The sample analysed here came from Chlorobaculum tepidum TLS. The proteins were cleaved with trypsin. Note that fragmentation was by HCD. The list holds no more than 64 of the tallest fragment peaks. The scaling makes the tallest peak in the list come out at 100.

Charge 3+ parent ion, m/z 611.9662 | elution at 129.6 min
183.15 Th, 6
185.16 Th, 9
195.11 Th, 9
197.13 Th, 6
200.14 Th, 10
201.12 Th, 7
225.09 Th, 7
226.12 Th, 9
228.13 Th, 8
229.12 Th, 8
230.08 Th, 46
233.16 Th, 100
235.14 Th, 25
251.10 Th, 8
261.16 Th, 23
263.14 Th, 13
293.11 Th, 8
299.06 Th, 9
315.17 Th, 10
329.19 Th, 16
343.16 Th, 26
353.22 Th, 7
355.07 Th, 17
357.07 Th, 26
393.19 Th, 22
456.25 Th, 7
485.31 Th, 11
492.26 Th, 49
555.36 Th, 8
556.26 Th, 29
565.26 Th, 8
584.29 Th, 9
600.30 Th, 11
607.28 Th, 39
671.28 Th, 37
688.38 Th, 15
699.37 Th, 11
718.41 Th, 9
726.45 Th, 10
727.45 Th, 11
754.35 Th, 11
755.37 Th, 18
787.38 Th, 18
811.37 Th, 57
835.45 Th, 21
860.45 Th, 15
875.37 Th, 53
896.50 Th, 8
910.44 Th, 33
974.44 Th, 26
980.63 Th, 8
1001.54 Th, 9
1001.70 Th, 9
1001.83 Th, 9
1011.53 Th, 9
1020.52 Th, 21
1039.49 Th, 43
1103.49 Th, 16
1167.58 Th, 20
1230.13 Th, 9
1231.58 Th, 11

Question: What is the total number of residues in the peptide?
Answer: It has 15 residues.

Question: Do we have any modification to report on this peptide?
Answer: Yes, the peptide has oxidation on M14.

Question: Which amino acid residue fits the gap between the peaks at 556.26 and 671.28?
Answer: Gap 115.02: aspartate (D), residue mass 115.03.

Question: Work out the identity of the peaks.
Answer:
393.19 y3
556.26 y4
671.28 y5
875.37 y7
974.44 y8
1103.49 y9
1231.58 y10
787.38 y13++
261.16 b2
860.45 b7
329.19 y3-CH4SO
492.26 y4-CH4SO
754.35 y6-CH4SO
811.37 y7-CH4SO
910.44 y8-CH4SO
1039.49 y9-CH4SO
1167.58 y10-CH4SO
607.28 y10-H2O++
755.37 y13-CH4SO++
233.16 a2
343.16 LDN internal
456.25 LDNI internal

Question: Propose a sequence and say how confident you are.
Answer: FLDNIKEVGFDYAM[Oxidation]R (99%)

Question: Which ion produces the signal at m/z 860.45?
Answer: That peak, m/z 860.45, is b7: the first 7 residues (FLDNIKE), charge 1+.

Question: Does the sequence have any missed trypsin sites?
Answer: Uncut after K6; total 1.

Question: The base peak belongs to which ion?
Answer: It is a2 at m/z 233.16: the first 2 residues (FL), charge 1+, minus CO.